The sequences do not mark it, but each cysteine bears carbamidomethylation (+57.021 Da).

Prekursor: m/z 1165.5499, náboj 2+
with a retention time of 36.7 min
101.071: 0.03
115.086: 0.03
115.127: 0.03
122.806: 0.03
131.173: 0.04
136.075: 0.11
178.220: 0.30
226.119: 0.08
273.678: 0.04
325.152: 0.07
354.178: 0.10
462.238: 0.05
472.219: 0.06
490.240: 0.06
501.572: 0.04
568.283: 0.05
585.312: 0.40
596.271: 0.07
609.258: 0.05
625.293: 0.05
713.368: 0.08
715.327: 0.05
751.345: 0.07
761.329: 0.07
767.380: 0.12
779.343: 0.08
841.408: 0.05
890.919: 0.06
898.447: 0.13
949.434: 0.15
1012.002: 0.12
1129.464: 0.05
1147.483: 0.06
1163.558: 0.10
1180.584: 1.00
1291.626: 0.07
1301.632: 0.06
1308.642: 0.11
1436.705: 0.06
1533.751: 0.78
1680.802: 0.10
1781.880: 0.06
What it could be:
1) GSYPGSTFPQQPGQGQQPGQRQ (confidence 90%)
Modified residues: none; Formula: C99H148N32O34; Error: +0.7 ppm; Matched intensity: 70%; Cleavages seen: 10 of 21
Peaks accounted for:
- 585.312: y5
- 713.368: y6
- 898.447: y8
- 1180.584: y11
- 1308.642: y12
- 1436.705: y13
- 1533.751: y14
- 767.380: y14^2+
- 1680.802: y15
- 1781.880: y16
- 1012.002: y19^2+
- 568.283: y5-17
- 1163.558: y11-17
- 1291.626: y12-17
- 779.343: b8-18
- 226.119: internal PQ
- 354.178: internal PQQ
- 101.071: immonium Q
- 136.075: immonium Y

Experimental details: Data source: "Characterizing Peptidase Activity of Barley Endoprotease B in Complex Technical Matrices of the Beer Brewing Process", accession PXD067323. Species listed for the study: Hordeum vulgare subsp. vulgare and Komagataella phaffii. The study characterises the cleavage specificity of recombinant barley endoprotease B, secreted by Komagataella phaffii, in four brewing matrices (raw barley, malt, wort and beer). Matrix extracts were incubated in triplicate with the enzyme or with water as a reference. Released peptides were analysed by peptidomics to derive cleavage motifs and gluten peptide hydrolysis. Digestion enzyme: none used. Note that the data were acquired on Orbitrap Fusion Lumos with HCD fragmentation.